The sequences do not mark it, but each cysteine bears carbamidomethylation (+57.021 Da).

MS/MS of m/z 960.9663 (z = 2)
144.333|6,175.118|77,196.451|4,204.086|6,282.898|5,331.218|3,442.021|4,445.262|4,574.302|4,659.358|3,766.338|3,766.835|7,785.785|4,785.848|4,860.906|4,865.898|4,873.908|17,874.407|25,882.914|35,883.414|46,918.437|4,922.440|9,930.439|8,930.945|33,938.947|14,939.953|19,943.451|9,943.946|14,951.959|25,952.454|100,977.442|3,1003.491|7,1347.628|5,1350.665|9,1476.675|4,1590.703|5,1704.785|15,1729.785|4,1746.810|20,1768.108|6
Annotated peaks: 175.118 -> y1, 331.218 -> y2, 445.262 -> y3, 574.302 -> y4, 659.358 -> b5, 873.908 -> b14^2+, 874.407 -> y14-NH3^2+, 882.914 -> y14^2+, 883.414 -> y14^2+ iso1, 918.437 -> y7, 951.959 -> precursor-H2O^2+, 952.454 -> precursor-NH3^2+, 1003.491 -> b8, 1347.628 -> b11, 1476.675 -> b12, 1590.703 -> b13, 1729.785 -> b14-NH3, 1746.810 -> b14
Interpretation: RFQNINTENTEENRR
Est. probability: 99%
Other contenders: none in contention
Intensity explained: 67%; Cleavages seen: 7 of 14; Protein match: Fructose-bisphosphate aldolase (ALDOA, A0A671VEZ0); Neutral mass: 1919.918 Da; Order not shown by the fragments: F2-I5, N6-E8, N9-E11

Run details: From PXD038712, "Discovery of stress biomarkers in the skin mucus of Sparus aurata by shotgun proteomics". The sample material stems from Sparus aurata. The sample: material: skin mucus; treatment: hypoxia. Digestion of the proteins employed trypsin. The mass spectrometer used for acquisition was Q Exactive.